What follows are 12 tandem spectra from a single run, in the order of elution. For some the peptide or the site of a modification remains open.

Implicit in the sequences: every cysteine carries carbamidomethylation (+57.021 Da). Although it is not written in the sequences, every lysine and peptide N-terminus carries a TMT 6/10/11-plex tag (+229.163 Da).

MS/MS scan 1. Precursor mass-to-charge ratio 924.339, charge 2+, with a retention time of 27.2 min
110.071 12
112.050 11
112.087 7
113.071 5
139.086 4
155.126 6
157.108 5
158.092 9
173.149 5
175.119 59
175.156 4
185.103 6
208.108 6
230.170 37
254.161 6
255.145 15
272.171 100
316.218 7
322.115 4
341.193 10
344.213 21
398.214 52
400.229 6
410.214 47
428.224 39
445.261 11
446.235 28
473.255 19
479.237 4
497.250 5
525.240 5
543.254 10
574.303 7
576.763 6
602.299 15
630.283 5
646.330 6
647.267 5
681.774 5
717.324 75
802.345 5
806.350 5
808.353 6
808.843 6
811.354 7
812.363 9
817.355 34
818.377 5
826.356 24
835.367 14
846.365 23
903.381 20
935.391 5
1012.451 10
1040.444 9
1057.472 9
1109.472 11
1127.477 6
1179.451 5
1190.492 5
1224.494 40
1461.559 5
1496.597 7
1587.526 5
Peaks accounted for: y1 +R at 175.119, y2 +P at 272.171, b1 +N at 344.213, b2 +T at 445.261, b3 +E at 574.303, y1-H2O at 157.108, y1-NH3 at 158.092, y2-H2O at 254.161, y2-NH3 at 255.145, a1 at 316.218, immonium R-NH3 at 112.087, intact tag at 230.170
Putative peptide: NTEGS[Phospho]Y[Phospho]QCSCPR (prob. 65%) / NTEGS[Phospho]YQCS[Phospho]CPR (prob. 20%) / NTEGSY[Phospho]QCS[Phospho]CPR (prob. 5%)
Same sequence; the site is what is uncertain.

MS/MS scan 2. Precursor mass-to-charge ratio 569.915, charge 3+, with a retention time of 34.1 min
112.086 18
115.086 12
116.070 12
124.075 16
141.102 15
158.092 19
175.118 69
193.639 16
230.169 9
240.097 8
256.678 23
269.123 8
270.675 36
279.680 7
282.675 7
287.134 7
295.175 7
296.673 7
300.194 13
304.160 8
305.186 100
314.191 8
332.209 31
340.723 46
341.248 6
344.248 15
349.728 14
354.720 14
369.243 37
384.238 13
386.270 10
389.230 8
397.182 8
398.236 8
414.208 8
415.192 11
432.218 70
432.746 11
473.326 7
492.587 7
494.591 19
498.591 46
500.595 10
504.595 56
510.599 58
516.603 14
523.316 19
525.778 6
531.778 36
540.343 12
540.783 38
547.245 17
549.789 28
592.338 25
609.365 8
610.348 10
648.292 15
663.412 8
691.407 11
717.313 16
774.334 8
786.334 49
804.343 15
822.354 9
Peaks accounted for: y1 +R at 175.118, y2 +E at 304.160, y3 +Q at 432.218, y4 +D at 547.245, y5 +T at 648.292, b1 +R at 386.270, b1++ at 193.639, b3 +PG at 540.343, b3++ at 270.675, y1-NH3 at 158.092, y2-NH3 at 287.134, y3-H2O at 414.208, y3-NH3 at 415.192, y6-H3PO4 at 717.313, y7-H3PO4 at 804.343, b3-NH3 at 523.316, b4-H3PO4 at 609.365, b4-H3PO4++ at 305.186, b5-H3PO4++ at 354.720, b6-H3PO4++ at 398.236, immonium R-NH3 at 112.086, intact tag at 230.169
Putative peptide: RPGS[Phospho]VSS[Phospho]TDQER (prob. 95%)

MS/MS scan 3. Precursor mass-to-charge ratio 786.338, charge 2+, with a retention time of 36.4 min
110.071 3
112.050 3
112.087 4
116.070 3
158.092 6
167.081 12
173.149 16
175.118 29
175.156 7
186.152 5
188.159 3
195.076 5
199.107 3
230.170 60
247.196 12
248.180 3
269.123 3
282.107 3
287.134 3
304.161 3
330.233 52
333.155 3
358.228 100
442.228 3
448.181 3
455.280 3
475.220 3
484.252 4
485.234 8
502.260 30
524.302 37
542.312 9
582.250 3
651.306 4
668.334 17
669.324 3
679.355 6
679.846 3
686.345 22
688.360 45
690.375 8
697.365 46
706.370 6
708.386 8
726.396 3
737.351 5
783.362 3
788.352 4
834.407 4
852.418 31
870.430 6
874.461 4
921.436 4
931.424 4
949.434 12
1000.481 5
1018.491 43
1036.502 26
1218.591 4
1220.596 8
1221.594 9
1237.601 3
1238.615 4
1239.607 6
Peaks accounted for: y1 +R at 175.118, y2 +E at 304.161, y4 +PT at 502.260, y6 +PS at 686.345, b1 +Q at 358.228, b2 +P at 455.280, y1-NH3 at 158.092, y2-NH3 at 287.134, y4-H2O at 484.252, y4-NH3 at 485.234, y6-H2O at 668.334, y6-NH3 at 669.324, y8-H3PO4 at 852.418, b3-H3PO4 at 524.302, b5-H3PO4 at 788.352, a1 at 330.233, p-H3PO4++ at 737.351, int PT at 199.107, immonium R-NH3 at 112.087, intact tag at 230.170
Putative peptide: QPS[Phospho]PS[Phospho]PSPTER (prob. 80%) / QPS[Phospho]PSPS[Phospho]PTER (prob. 20%)
Same sequence; the site is what is uncertain.

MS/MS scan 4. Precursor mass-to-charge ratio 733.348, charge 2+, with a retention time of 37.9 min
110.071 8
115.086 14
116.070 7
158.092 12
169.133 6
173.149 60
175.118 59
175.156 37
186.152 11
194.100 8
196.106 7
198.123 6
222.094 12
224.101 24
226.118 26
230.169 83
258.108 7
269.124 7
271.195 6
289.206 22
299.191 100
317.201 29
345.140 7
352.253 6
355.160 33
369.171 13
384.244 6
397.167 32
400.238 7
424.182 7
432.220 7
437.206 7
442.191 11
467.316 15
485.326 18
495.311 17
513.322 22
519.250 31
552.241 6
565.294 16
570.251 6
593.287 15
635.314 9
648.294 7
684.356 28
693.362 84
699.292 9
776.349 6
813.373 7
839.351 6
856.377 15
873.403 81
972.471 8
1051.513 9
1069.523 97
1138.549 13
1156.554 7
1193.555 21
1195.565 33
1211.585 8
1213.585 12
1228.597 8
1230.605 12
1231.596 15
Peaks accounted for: y1 +R at 175.118, y3 +QE at 432.220, y4 +S at 519.250, y5 +E at 648.294, y6 +Q at 776.349, y7 +P at 873.403, y7++ at 437.206, y8 +V at 972.471, y9 +P at 1069.523, b1 +S[Phospho] at 397.167, b3 +PV at 593.287, y1-NH3 at 158.092, y7-NH3 at 856.377, y9-H2O at 1051.513, b3-H3PO4 at 495.311, a1 at 369.171, a3 at 565.294, p-H3PO4++ at 684.356, int QES at 345.140, int PQE at 355.160, int PQES at 442.191, int PQESQ at 570.251, int PQESQE at 699.292, intact tag at 230.169
Putative peptide: S[Phospho]PVPQESQER (prob. 99%)

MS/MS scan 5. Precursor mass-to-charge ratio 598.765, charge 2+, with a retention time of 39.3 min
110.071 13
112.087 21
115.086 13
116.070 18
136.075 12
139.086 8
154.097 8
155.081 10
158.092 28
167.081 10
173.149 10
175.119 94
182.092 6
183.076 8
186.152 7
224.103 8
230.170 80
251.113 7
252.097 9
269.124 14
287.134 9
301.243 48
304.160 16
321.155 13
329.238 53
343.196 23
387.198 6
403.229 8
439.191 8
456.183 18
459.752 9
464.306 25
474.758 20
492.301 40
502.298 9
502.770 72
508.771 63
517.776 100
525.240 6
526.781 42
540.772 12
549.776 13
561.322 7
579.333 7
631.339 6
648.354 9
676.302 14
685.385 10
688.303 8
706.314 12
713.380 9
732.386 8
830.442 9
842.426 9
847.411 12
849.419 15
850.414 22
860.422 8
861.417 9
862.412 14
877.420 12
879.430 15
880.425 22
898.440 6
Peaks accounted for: y1 +R at 175.119, y2 +E at 304.160, b1 +V at 329.238, b2 +Y at 492.301, b3 +S at 579.333, y1-NH3 at 158.092, y2-NH3 at 287.134, y3-CH4SO at 387.198, b3-H2O at 561.322, b4-H3PO4 at 648.354, a1 at 301.243, a2 at 464.306, p-H3PO4++ at 549.776, immonium R-NH3 at 112.087, immonium Y at 136.075, intact tag at 230.170
Putative peptide: VYSS[Phospho]M[Oxidation]ER (prob. 80%) / VYS[Phospho]SM[Oxidation]ER (prob. 15%)
Same sequence; the site is what is uncertain.

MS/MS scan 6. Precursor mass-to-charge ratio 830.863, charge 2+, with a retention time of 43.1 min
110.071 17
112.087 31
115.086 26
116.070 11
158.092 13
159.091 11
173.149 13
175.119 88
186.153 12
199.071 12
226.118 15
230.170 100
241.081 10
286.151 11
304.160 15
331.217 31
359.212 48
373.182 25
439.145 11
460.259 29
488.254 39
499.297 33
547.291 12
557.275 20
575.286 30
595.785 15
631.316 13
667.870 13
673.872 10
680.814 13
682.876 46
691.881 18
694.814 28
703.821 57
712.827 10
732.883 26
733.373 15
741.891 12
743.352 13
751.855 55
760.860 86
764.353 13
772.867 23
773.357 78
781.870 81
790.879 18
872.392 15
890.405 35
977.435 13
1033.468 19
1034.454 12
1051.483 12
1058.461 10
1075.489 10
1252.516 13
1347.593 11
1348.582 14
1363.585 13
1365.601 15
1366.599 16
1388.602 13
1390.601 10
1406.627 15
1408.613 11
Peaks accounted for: y1 +R at 175.119, y2 +E at 304.160, b1 +E at 359.212, b2 +E at 488.254, b3 +S at 575.286, b5 +WE at 890.405, b6 +S at 977.435, b7 +G at 1034.454, b8++ +R at 595.785, y1-NH3 at 158.092, y2-H2O at 286.151, y3-H3PO4 at 373.182, y9-H3PO4 at 1075.489, b3-H2O at 557.275, b4-H2O at 743.352, b5-H2O at 872.392, b10-H3PO4++ at 694.814, a1 at 331.217, a2 at 460.259, a3 at 547.291, p-H3PO4++ at 781.870, immonium R-NH3 at 112.087, immonium W at 159.091, intact tag at 230.170
Putative peptide: EESWESGRS[Phospho]ER (prob. 99%)

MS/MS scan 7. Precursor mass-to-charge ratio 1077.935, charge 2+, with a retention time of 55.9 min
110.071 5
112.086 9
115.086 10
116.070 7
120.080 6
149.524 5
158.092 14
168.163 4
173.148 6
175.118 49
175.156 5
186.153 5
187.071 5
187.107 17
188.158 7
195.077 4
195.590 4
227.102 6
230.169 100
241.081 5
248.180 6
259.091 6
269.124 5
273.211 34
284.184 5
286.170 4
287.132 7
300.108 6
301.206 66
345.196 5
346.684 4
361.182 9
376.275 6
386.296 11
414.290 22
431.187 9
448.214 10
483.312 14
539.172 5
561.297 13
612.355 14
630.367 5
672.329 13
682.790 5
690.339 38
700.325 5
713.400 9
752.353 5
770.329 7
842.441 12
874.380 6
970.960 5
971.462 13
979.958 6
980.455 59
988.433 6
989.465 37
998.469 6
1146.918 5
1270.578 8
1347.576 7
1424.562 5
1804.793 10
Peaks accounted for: y1 +R at 175.118, y3 +GE at 361.182, y4 +S at 448.214, y5 +L at 561.297, y6 +E at 690.339, b1 +A at 301.206, b2 +I at 414.290, y1-NH3 at 158.092, y2-NH3 at 287.132, y4-NH3 at 431.187, y6-H2O at 672.329, y8-H3PO4 at 874.380, y9-H3PO4 at 988.433, b3-H3PO4 at 483.312, b4-H3PO4 at 612.355, b5-H3PO4 at 713.400, b6-H3PO4 at 842.441, a1 at 273.211, a2 at 386.296, int GE at 187.071, int EE-H2O at 241.081, int EE at 259.091, immonium R-NH3 at 112.086, intact tag at 230.169
Putative peptide: AIS[Phospho]ETEENS[Phospho]DELSGER (prob. 70%) / AISET[Phospho]EENS[Phospho]DELSGER (prob. 30%)
Same sequence; the site is what is uncertain.

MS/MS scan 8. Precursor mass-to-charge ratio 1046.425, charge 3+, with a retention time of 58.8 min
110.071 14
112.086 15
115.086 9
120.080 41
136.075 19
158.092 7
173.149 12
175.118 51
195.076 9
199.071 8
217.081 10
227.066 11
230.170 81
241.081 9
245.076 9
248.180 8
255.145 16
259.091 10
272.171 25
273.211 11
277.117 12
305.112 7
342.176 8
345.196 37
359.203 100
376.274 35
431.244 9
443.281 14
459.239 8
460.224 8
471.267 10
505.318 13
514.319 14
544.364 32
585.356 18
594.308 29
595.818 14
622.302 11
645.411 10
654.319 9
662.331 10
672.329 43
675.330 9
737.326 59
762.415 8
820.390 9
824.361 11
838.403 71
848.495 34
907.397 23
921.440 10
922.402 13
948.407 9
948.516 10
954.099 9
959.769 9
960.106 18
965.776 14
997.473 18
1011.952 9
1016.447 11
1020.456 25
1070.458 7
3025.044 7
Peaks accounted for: y1 +R at 175.118, y2 +P at 272.171, y3 +S at 359.203, y6 +PTD at 672.329, b1 +D at 345.196, b2 +N at 459.239, b3 +Y at 622.302, b4 +D at 737.326, b5 +S at 824.361, y1-NH3 at 158.092, y2-NH3 at 255.145, y3-NH3 at 342.176, y6-H2O at 654.319, y8-H3PO4 at 838.403, y12-H3PO4++ at 662.331, b6-CH4SO at 907.397, a2 at 431.244, a3 at 594.308, int SE-H2O at 199.071, int SE at 217.081, immonium R-NH3 at 112.086, immonium Y at 136.075, intact tag at 230.170
Putative peptide: DNYDSM[Oxidation]Y[Phospho]TASENDRLTPS[Phospho]PTDSPR (prob. 30%) / DNYDSM[Oxidation]YTASENDRLT[Phospho]PS[Phospho]PTDSPR (prob. 25%) / DNYDSM[Oxidation]YT[Phospho]ASENDRLTPS[Phospho]PTDSPR (prob. 15%) / DNYDSM[Oxidation]YTAS[Phospho]ENDRLTPS[Phospho]PTDSPR (prob. 15%)
Same sequence; the site is what is uncertain.

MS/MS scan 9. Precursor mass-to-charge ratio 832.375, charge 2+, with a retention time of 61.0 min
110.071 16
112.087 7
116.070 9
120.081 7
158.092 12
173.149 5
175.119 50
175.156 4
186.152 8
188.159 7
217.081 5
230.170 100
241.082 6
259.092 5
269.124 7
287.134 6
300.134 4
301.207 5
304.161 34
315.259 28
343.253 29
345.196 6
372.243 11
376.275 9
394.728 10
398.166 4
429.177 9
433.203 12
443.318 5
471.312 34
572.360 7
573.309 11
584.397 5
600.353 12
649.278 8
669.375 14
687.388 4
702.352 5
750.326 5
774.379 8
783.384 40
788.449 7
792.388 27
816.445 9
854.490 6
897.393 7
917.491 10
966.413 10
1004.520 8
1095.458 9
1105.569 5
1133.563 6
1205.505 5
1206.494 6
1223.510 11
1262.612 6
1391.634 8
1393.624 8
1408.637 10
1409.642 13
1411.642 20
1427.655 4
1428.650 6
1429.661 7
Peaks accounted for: y1 +R at 175.119, y2 +E at 304.161, y3 +E at 433.203, y5 +SE at 649.278, y6 +T at 750.326, y7 +F at 897.393, b1 +I at 343.253, b2 +Q at 471.312, b3 +E at 600.353, y1-NH3 at 158.092, y2-NH3 at 287.134, y8-H3PO4 at 966.413, y9-H3PO4 at 1095.458, y10-H3PO4 at 1223.510, b4-H3PO4 at 669.375, b5-H3PO4 at 816.445, b6-H3PO4 at 917.491, b7-H3PO4 at 1004.520, b8-H3PO4 at 1133.563, b9-H3PO4 at 1262.612, a1 at 315.259, a2 at 443.318, a3 at 572.360, p-H3PO4++ at 783.384, int SE at 217.081, int EE-H2O at 241.082, int EE at 259.092, immonium R-NH3 at 112.087, immonium F at 120.081, intact tag at 230.170
Putative peptide: IQES[Phospho]FTSEEER (prob. 95%)

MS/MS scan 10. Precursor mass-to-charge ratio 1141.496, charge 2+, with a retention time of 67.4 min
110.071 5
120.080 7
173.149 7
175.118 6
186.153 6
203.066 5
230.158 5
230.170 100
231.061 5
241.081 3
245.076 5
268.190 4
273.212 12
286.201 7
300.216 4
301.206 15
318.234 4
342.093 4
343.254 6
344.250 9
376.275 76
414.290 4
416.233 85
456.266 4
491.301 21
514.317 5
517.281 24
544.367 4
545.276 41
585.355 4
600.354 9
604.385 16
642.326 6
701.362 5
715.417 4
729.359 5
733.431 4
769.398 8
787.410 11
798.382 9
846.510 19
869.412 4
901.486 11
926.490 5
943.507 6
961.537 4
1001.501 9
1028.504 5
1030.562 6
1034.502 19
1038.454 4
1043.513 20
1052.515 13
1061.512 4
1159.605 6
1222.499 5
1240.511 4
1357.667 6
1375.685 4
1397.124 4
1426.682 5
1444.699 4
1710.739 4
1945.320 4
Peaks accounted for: y1 +K at 376.275, y2 +D at 491.301, y3 +I at 604.385, y4 +E at 733.431, y5 +L at 846.510, y6 +D at 961.537, b1 +A at 301.206, b2 +D at 416.233, b3 +E at 545.276, b4 +P at 642.326, b5 +S at 729.359, y4-H2O at 715.417, y7-H3PO4 at 1030.562, y8-H3PO4 at 1159.605, b6-H3PO4 at 798.382, a1 at 273.212, a3 at 517.281, a5 at 701.362, int DE at 245.076, intact tag at 230.170
Putative peptide: ADEPSS[Phospho]EES[Phospho]DLEIDK (prob. 85%) / ADEPS[Phospho]SEES[Phospho]DLEIDK (prob. 15%)
Same sequence; the site is what is uncertain.

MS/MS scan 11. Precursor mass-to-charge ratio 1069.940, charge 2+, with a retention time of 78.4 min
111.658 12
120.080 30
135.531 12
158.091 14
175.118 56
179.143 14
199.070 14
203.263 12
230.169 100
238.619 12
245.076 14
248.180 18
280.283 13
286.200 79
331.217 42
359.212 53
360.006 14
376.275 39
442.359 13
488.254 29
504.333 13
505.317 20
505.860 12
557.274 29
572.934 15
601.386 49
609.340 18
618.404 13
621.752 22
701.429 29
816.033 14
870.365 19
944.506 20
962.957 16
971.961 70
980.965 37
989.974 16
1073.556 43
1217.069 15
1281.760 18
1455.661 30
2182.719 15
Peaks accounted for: y1 +R at 175.118, y6 at 701.429, y8 +NE at 944.506, y9 +E at 1073.556, b1 +E at 359.212, b2 +E at 488.254, y1-NH3 at 158.091, b3-H3PO4 at 557.274, a1 at 331.217, intact tag at 230.169
Putative peptide: EES[Phospho]S[Phospho]EDENEVSNILR (prob. 99%)

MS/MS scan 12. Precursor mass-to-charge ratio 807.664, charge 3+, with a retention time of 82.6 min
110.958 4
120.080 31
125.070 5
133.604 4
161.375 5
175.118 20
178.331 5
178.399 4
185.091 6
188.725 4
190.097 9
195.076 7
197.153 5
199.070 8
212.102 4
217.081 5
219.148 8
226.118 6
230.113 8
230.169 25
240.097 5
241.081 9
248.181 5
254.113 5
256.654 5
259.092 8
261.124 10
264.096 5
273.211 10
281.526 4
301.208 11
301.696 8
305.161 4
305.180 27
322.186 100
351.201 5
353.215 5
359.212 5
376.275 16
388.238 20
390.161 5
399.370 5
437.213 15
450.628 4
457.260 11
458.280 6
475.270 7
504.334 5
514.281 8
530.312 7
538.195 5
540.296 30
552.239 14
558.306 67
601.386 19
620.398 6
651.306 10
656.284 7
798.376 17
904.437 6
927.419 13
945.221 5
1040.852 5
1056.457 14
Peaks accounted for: y1 +R at 175.118, y2 +F at 322.186, y3 +D at 437.213, y4 +D at 552.239, y5 +V at 651.306, y6 +F at 798.376, y7 +E at 927.419, y8 +E at 1056.457, b1 +A at 301.208, b2 +S at 388.238, b3 +S at 475.270, b4 +T[Phospho] at 656.284, y2-NH3 at 305.161, b3-H2O at 457.260, b4-H3PO4 at 558.306, a1 at 273.211, int SE-H2O at 199.070, int TQ-H2O at 212.102, int SE at 217.081, int TQ at 230.113, int EE-H2O at 241.081, int EE at 259.092, immonium F at 120.080, intact tag at 230.169
Putative peptide: ASST[Phospho]PS[Phospho]SETQEEFVDDFR (prob. 35%) / ASST[Phospho]PSS[Phospho]ETQEEFVDDFR (prob. 30%) / ASST[Phospho]PSSET[Phospho]QEEFVDDFR (prob. 25%)
Same sequence; the site is what is uncertain.

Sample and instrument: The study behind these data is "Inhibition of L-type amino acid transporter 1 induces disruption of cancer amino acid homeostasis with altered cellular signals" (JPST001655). This sample is of Homo sapiens origin. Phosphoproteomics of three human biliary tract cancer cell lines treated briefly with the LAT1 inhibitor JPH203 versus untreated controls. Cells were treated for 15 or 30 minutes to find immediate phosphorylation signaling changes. The sample: material: biliary tract cancer cells; strain: KKU-100; time: 15 min; extract: Fe(III)-IMAC phosphopeptide enrichment. The sample was digested using trypsin. What were the spectra measured on? Q Exactive.